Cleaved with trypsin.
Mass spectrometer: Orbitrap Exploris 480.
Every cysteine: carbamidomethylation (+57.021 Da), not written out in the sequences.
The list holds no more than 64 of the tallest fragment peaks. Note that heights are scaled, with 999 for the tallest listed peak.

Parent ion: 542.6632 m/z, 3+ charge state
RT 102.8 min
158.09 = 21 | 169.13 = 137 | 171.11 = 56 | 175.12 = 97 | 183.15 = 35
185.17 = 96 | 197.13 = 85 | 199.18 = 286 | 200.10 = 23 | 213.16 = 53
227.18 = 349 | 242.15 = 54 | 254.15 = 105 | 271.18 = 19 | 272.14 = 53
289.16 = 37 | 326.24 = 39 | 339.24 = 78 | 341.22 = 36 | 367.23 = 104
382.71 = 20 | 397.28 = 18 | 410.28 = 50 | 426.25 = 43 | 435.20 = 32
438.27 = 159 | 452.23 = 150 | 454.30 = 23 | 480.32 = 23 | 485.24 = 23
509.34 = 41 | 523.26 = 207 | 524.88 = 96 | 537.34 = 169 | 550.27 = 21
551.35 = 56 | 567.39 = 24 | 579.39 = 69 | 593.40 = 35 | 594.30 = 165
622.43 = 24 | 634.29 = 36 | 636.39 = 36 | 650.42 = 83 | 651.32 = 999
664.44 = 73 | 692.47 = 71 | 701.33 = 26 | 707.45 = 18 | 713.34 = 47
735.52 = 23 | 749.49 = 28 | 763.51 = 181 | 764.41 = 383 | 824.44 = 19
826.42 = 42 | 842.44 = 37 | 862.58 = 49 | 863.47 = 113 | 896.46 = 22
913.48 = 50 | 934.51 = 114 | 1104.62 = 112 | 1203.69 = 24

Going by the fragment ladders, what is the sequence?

In neutral form, the 3+ precursor at m/z 542.6632 has a mass of 1624.968 Da.

In the y series, reading runs from the C-terminus and begins at water plus a proton (19.018):
y1 175.12: +156.10 = R
y2 289.16: +114.04 = N
y3 452.23: +163.07 = Y
y4 523.26: +71.03 = A
y5 594.30: +71.04 = A
y6 651.32: +57.02 = G
y7 764.41: +113.09 = L/I
y8 863.47: +99.06 = V
y9 934.51: +71.04 = A
y11 1104.62: +170.11 = maybe A + V, or G + L/I; order not shown
y12 1203.69: +99.07 = V
Between the last y ion and the whole peptide (MH+): 422.29 = an unresolved gap

b ions: N-terminus first, starting mass one proton (1.007):
b2 227.18: +226.17 = possibly L/I + L/I
b3 326.24: +99.06 = V
b? 579.39: +253.15 = maybe P + R; order not shown
b? 692.47: +113.08 = L/I
b? 763.51: +71.04 = A
b? 862.58: +99.07 = V

Between the cleavages of b 326.24 and y 1203.69, by the precursor mass: 97.05 = P
Between the cleavages of b 579.39 and y 1104.62, by the precursor mass: 57.03 = G

Combined: {226.17}VPVGLAVLGAAYNR. These steps give only the mass of each gap. Leu and Ile weigh the same, so both are written L.

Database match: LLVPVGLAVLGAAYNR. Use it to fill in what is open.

226.17: LL, 226.168 by calculation
The whole peptide comes to 1624.966 Da, against 1624.968 measured.

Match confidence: firm
Peak assignments:
175.12,y1+
289.16,y2+
452.23,y3+
523.26,y4+
594.30,y5+
651.32,y6+
764.41,y7+
382.71,y7++
863.47,y8+
934.51,y9+
1104.62,y11+
1203.69,y12+
227.18,b2+
326.24,b3+
579.39,b6+
692.47,b7+
763.51,b8+
862.58,b9+
158.09,y1-NH3+
272.14,y2-NH3+
435.20,y3-NH3+
634.29,y6-NH3+
199.18,a2+
735.52,a8+
169.13,int. VP-CO
171.11,int. GL
185.17,int. LV-CO
197.13,int. VP
200.10,int. GAA
213.16,int. LV
242.15,int. GLA
254.15,int. PVG
341.22,int. VGLA
367.23,int. PVGL
397.28,int. LAVL
438.27,int. PVGLA
537.34,int. PVGLAV